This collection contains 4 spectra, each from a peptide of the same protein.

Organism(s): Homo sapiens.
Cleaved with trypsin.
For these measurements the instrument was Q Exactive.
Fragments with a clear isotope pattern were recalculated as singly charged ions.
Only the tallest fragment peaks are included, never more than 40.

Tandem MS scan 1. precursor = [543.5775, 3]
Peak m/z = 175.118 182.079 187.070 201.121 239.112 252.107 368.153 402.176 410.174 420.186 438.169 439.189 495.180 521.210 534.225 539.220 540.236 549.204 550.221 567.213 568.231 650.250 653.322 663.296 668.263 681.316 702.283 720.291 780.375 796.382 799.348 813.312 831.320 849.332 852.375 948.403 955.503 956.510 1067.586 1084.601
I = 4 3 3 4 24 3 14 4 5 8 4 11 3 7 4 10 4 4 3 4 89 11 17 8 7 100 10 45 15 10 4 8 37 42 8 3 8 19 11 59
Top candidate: THEAEIVEGENHTY, probability 0.99
Matched peaks: 182.079 = y1; 187.070 = int(EG); 239.112 = b2; 252.107 = int(NH); 368.153 = b3; 402.176 = y3-H2O; 420.186 = y3; 438.169 = int(GENH); 439.189 = b4; 534.225 = y4; 540.236 = a5; 550.221 = b5-H2O; 568.231 = b5; 653.322 = a6; 663.296 = b6-H2O; 681.316 = b6; 702.283 = y6-H2O; 720.291 = y6; 780.375 = b7; 831.320 = y7-H2O; 849.332 = y7; 948.403 = y8

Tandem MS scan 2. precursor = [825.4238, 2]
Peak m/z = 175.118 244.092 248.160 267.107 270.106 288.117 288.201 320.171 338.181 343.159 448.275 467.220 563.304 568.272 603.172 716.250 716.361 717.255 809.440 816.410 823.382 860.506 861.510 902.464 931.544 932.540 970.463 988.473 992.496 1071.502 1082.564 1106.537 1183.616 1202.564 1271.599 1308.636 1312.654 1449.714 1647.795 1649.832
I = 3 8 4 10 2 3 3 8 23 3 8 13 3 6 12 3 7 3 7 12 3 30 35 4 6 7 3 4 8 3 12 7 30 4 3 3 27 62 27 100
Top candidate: SLHETSSVFVDSLTK, probability 0.99
Matched peaks: 248.160 = y2; 267.107 = int(HE); 320.171 = b3-H2O; 338.181 = b3; 448.275 = y4; 467.220 = b4; 563.304 = y5; 568.272 = b5; 716.361 = y13-H2O^2; 809.440 = y7; 816.410 = precursor-H2O^2; 823.382 = b8-H2O; 970.463 = b9-H2O; 988.473 = b9; 1082.564 = y10; 1183.616 = y11; 1202.564 = b11; 1271.599 = b12-H2O; 1312.654 = y12; 1449.714 = y13; 1649.832 = precursor

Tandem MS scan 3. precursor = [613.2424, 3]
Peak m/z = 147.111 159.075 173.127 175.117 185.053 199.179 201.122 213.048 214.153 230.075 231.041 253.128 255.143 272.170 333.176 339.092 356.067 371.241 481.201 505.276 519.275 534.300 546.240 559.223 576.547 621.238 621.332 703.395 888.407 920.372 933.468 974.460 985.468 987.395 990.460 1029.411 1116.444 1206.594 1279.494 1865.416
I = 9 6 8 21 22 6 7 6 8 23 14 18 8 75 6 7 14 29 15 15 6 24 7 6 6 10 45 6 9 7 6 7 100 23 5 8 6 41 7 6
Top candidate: DNGNGTYSC[Glutathione]SYVPR, probability 0.90
Matched peaks: 175.117 = y1; 213.048 = b2-NH3; 230.075 = b2; 255.143 = y2-NH3; 272.170 = y2; 371.241 = y3; 534.300 = y4; 621.332 = y5; 1029.411 = y6; 1116.444 = y7; 1279.494 = y8

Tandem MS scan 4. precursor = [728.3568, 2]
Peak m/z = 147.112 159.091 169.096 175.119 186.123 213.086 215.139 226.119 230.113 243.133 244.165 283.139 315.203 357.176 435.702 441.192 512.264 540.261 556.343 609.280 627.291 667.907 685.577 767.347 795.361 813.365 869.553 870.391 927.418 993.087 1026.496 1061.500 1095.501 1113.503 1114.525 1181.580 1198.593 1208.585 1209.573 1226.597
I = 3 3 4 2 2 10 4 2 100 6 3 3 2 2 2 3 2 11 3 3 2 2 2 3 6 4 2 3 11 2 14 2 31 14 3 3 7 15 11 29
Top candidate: HTAMVSWGGVSIPN, probability 0.99
Matched peaks: 159.091 = W immonium; 213.086 = y2-NH3; 230.113 = y2; 435.702 = b8^2; 441.192 = b4; 512.264 = y5-NH3; 540.261 = b5; 609.280 = b6-H2O; 627.291 = b6; 795.361 = b7-H2O; 813.365 = b7; 870.391 = b8; 927.418 = b9; 1026.496 = b10; 1095.501 = b11-H2O; 1113.503 = b11; 1208.585 = b12-H2O; 1226.597 = b12

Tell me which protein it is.
Filamin-A (FLNA, P21333).